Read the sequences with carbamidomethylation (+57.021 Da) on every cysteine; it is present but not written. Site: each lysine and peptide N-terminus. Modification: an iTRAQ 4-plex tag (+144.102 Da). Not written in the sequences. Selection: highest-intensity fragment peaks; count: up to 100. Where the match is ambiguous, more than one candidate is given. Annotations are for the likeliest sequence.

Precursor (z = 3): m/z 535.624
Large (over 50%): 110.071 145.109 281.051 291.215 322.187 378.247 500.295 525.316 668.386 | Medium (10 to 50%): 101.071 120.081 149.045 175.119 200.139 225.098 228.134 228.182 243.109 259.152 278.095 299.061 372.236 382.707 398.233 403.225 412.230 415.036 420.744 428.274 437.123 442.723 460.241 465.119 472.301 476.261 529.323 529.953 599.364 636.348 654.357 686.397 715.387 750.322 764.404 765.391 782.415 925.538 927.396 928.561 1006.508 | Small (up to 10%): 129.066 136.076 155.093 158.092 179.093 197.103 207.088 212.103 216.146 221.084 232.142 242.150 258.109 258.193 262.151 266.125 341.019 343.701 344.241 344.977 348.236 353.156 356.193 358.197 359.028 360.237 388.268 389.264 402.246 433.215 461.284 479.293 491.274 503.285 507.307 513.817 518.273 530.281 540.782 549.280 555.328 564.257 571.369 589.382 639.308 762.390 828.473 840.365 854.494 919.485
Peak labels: 101.071 = Q immonium | 110.071 = H immonium | 120.081 = F immonium | 145.109 = whole tag | 197.103 = int(SH-28) | 200.139 = int(QV-28) | 207.088 = int(SH-18) | 225.098 = int(SH) | 228.134 = int(QV) | 242.150 = int(IQ) | 258.109 = int(QE) | 259.152 = b1 | 266.125 = int(HQ) | 291.215 = y1 | 344.241 = a2 | 353.156 = int(SHQ) | 360.237 = y2-18 | 372.236 = b2 | 378.247 = y2 | 382.707 = y5-18(2+) | 403.225 = b6-18(2+) | 412.230 = b6(2+) | 460.241 = y6(2+) | 472.301 = a3 | 476.261 = b7(2+) | 500.295 = b3 | 507.307 = y3-18 | 525.316 = y3 | 529.953 = precursor-17(3+) | 540.782 = b8(2+) | 571.369 = a4 | 599.364 = b4 | 636.348 = y4-18 | 654.357 = y4 | 668.386 = b5-18 | 686.397 = b5 | 764.404 = y5-18 | 765.391 = y5-17 | 782.415 = y5 | 1006.508 = y7
Possible peptides: {"NIQVSHQEFSK": "very high, 99%"}
Formula: C65[13C]6H113N19[15N]2O21 | Share of listed intensity explained: 57% | Cleavages seen: 10 of 10 | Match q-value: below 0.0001 | Organism: Mus musculus | Measured neutral mass: 1603.850 Da | Order not shown by the fragments: none

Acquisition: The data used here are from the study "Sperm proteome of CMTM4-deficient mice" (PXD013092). The sample originates from Mus musculus. The sample: material: sperm; itraq mix: Cmtm4 knockout and wild type. Protein cleavage by trypsin. Spectra were acquired on Q Exactive.